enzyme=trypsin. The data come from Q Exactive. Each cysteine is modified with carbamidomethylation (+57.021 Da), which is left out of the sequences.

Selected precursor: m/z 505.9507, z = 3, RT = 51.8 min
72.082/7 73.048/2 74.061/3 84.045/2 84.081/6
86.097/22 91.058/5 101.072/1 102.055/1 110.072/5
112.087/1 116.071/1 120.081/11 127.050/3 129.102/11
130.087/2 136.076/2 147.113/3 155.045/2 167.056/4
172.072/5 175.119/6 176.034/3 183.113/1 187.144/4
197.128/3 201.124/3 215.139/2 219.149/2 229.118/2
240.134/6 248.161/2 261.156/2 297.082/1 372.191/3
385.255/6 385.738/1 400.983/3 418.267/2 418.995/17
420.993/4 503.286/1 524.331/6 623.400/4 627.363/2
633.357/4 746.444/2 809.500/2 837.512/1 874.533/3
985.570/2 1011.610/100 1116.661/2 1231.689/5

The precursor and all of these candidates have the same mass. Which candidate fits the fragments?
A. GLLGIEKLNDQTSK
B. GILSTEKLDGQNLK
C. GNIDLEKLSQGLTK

(C)
A count of matched b and y ions gives 2 for A, 2 for B and 10 for C.

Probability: 99%
Fragment ions:
  74.061 y1²⁺
  84.045 imm(E-H2O)
  84.081 imm(K-NH3)
  86.097 imm(L/I)
  101.072 imm(Q)
  102.055 imm(E)
  116.071 y2-NH3²⁺
  129.102 y1-H2O
  130.087 y1-NH3
  147.113 y1
  155.045 b2-NH3
  172.072 b2
  201.124 y4-NH3²⁺
  248.161 y2
  418.267 y4
  633.357 y6
  746.444 y7
  874.533 y8
  985.570 y9-H2O
  1116.661 y10
  1231.689 y11